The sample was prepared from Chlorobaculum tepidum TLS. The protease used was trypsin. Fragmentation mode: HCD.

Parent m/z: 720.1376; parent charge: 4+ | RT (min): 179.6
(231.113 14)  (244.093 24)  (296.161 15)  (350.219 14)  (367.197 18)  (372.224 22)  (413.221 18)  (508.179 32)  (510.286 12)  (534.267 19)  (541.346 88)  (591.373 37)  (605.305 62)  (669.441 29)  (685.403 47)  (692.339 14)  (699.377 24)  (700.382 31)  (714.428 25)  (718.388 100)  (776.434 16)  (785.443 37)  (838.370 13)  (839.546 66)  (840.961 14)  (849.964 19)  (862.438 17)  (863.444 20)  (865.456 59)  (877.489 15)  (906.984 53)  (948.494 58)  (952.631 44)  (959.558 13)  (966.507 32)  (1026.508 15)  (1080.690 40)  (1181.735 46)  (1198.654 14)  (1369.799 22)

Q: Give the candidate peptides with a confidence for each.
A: HGPLEALFTVNEEAGMTGALGLKPGVLR
Probability: 99%

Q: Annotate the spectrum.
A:
541.346,y(5)
669.441,y(6)
839.546,y(8)
952.631,y(9)
1080.690,y(11)
1181.735,y(12)
591.373,y(12)++
1369.799,y(14)
685.403,y(14)++
785.443,y(16)++
849.964,y(17)++
906.984,y(18)++
534.267,b(5)
605.305,b(6)
718.388,b(7)
865.456,b(8)
966.507,b(9)
776.434,y(16)-H2O++
840.961,y(17)-H2O++
700.382,b(7)-H2O
948.494,b(9)-H2O
244.093,NE internal

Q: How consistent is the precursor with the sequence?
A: The m/z calculates to 720.1377, so the error is -0.2 ppm.

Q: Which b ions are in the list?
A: b5, b6, b7, b8 and b9.